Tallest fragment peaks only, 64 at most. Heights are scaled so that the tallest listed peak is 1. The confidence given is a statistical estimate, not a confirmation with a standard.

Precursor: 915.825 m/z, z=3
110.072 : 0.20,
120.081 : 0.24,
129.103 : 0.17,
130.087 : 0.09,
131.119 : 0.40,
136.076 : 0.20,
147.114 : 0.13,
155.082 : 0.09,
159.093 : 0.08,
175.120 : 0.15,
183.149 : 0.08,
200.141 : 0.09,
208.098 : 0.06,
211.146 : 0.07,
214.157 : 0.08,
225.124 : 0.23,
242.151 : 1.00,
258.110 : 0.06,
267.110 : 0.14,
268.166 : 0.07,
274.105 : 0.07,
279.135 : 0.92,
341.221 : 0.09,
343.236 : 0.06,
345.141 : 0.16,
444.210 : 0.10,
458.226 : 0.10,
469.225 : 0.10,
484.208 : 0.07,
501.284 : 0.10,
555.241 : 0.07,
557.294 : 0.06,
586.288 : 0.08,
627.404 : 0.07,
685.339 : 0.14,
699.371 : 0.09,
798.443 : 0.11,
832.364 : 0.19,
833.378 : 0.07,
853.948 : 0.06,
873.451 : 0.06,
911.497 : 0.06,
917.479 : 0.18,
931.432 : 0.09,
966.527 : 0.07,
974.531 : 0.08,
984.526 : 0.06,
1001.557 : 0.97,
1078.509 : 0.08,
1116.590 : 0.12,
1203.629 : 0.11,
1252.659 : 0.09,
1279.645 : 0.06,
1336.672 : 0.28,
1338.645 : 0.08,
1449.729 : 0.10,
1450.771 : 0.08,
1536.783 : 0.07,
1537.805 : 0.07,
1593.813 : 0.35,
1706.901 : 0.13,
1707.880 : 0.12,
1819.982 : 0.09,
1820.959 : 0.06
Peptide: IQVSDAAIQLLGSLGYDPNYGARPVK (confidence 0.99)
Elemental formula: C123H197N33O38
Calculated mass: 2744.4497 Da
Share of listed intensity explained: 51%
Bonds covered: 14 of 25
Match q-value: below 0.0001
Neutral mass: 2744.453 Da
Stretches of unproven order: I1-Q2, S4-I8, S13-L14, P18-Y20, G21-R23, P24-V25
Explained peaks:
110.072 : 0.20 = ?,
120.081 : 0.24 = ?,
129.103 : 0.17 = y(1)-H2O,
130.087 : 0.09 = y(1)-NH3,
131.119 : 0.40 = ?,
136.076 : 0.20 = Y immonium,
147.114 : 0.13 = y(1),
155.082 : 0.09 = ?,
159.093 : 0.08 = ?,
175.120 : 0.15 = ?,
183.149 : 0.08 = ?,
200.141 : 0.09 = ?,
208.098 : 0.06 = ?,
211.146 : 0.07 = ?,
214.157 : 0.08 = a(2),
225.124 : 0.23 = b(2)-NH3,
242.151 : 1.00 = b(2),
258.110 : 0.06 = int(DAA),
267.110 : 0.14 = ?,
268.166 : 0.07 = ?,
274.105 : 0.07 = int(SDA),
279.135 : 0.92 = ?,
341.221 : 0.09 = b(3),
343.236 : 0.06 = y(3),
345.141 : 0.16 = int(SDAA),
444.210 : 0.10 = ?,
458.226 : 0.10 = ?,
469.225 : 0.10 = ?,
484.208 : 0.07 = ?,
501.284 : 0.10 = y(9)^2,
555.241 : 0.07 = ?,
557.294 : 0.06 = ?,
586.288 : 0.08 = ?,
627.404 : 0.07 = y(6),
685.339 : 0.14 = ?,
699.371 : 0.09 = ?,
798.443 : 0.11 = b(8),
832.364 : 0.19 = ?,
833.378 : 0.07 = ?,
853.948 : 0.06 = y(16)^2,
873.451 : 0.06 = ?,
911.497 : 0.06 = ?,
917.479 : 0.18 = ?,
931.432 : 0.09 = ?,
966.527 : 0.07 = ?,
974.531 : 0.08 = y(18)^2,
984.526 : 0.06 = y(9)-NH3,
1001.557 : 0.97 = y(9),
1078.509 : 0.08 = ?,
1116.590 : 0.12 = y(10),
1203.629 : 0.11 = ?,
1252.659 : 0.09 = y(24)^2,
1279.645 : 0.06 = y(11),
1336.672 : 0.28 = y(12),
1338.645 : 0.08 = ?,
1449.729 : 0.10 = ?,
1450.771 : 0.08 = ?,
1536.783 : 0.07 = y(14),
1537.805 : 0.07 = ?,
1593.813 : 0.35 = y(15),
1706.901 : 0.13 = y(16),
1707.880 : 0.12 = ?,
1819.982 : 0.09 = y(17),
1820.959 : 0.06 = ?

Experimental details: The protease here was trypsin. Tandem mass spectra were obtained by HCD.